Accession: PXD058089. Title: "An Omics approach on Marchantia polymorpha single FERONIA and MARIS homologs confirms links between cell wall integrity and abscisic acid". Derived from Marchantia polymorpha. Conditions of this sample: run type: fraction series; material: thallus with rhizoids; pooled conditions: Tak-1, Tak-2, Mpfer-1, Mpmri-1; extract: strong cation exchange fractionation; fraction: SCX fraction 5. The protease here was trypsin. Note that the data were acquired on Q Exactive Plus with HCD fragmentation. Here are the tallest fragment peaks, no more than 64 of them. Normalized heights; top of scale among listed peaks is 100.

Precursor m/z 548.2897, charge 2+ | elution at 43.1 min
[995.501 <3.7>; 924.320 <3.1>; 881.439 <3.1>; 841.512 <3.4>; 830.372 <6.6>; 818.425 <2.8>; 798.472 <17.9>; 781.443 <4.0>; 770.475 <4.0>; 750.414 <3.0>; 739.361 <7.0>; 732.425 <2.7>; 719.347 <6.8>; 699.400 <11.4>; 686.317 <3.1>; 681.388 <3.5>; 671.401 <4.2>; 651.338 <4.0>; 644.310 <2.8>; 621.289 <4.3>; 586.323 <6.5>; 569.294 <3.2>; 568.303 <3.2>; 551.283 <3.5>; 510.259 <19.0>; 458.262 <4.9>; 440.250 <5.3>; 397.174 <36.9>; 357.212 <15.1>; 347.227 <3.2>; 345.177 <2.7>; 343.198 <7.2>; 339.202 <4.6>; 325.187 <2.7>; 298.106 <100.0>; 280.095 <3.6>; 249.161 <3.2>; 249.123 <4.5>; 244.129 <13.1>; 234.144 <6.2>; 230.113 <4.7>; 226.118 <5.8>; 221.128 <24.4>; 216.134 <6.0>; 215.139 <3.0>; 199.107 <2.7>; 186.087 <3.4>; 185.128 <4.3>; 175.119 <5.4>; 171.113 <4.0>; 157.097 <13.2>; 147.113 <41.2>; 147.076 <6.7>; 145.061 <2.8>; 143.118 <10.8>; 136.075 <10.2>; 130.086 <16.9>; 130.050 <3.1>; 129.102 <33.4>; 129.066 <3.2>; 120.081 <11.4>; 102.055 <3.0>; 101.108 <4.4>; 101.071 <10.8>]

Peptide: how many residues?
Residues: 9.

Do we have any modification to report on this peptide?
Yes. Modification(s): trioxidation on C8.

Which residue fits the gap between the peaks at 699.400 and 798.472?
The separation is 99.072, consistent with valine (V) at residue mass 99.068.

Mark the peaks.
[(101.071, "Imm-Q"), (101.108, "a1"), (129.102, "y1-H2O"), (130.086, "y1-NH3"), (147.113, "y1"), (215.139, "int(LT)"), (216.134, "a2"), (226.118, "b2-H2O"), (230.113, "int(TQ)"), (244.129, "b2"), (280.095, "y2-H2O"), (298.106, "y2"), (325.187, "int(LTQ-H2O)"), (339.202, "b3-H2O"), (343.198, "int(LTQ)"), (357.212, "b3"), (397.174, "y3"), (440.250, "b4-H2O"), (458.262, "b4"), (510.259, "y4"), (568.303, "b5-H2O"), (569.294, "b5-NH3"), (586.323, "b5"), (621.289, "y5-NH3"), (681.388, "b6-H2O"), (699.400, "b6"), (739.361, "y6"), (770.475, "a7"), (781.443, "b7-NH3"), (798.472, "b7")]

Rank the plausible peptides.
KDLTQIVC[+47.9847]K (90%)

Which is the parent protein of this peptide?
Uncharacterized protein (AXG93_942s1090, A0A176WEB0), residues 116 to 124.

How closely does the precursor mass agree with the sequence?
The calculated m/z is 548.2894, so the error is +0.6 ppm.

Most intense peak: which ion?
m/z: 298.106 | Ion: y2 | Description: the last 2 residues (CK), charge 1+